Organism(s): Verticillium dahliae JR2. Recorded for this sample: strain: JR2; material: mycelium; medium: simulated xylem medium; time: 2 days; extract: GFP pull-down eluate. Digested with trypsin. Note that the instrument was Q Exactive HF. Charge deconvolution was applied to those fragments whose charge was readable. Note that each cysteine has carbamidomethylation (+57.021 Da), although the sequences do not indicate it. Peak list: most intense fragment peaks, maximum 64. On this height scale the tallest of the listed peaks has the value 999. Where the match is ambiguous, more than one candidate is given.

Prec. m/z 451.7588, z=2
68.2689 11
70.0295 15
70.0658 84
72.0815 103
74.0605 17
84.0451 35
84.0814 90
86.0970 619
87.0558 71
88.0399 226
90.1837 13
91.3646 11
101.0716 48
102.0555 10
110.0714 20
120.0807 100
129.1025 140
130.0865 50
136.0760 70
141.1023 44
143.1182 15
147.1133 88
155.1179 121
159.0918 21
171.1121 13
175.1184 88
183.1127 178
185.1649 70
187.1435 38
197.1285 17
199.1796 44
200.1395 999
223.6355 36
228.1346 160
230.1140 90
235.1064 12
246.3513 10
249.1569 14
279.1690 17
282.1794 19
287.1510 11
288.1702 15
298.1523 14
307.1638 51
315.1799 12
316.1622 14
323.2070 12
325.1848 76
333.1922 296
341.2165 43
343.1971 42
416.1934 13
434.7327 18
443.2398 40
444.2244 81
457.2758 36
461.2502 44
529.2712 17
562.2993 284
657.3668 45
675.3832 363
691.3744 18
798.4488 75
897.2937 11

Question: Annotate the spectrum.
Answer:
147.1133: y_1
333.1922: y_2
461.2502: y_3
562.2993: y_4
675.3832: y_5
228.1346: b_2
341.2165: b_3
129.1025: y_1-H2O
130.0865: y_1-NH3
315.1799: y_2-H2O
316.1622: y_2-NH3
443.2398: y_3-H2O
444.2244: y_3-NH3
657.3668: y_5-H2O
323.2070: b_3-H2O
87.0558: a_1
200.1395: a_2
230.1140: internal TQ
325.1848: internal LTQ-H2O
343.1971: internal LTQ
416.1934: internal TQW
74.0605: imm T
84.0451: imm Q-NH3
84.0814: imm K-NH3
86.0970: imm L/I
101.0716: imm Q
159.0918: imm W

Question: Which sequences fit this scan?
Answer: {"NLLTQWK": 0.99}

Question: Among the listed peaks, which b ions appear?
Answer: b2 and b3.

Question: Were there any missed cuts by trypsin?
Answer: Missed cleavages: none.

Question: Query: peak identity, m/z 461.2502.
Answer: Assignment for m/z 461.2502: y_3, i.e. the last 3 residues (QWK), charge 1+.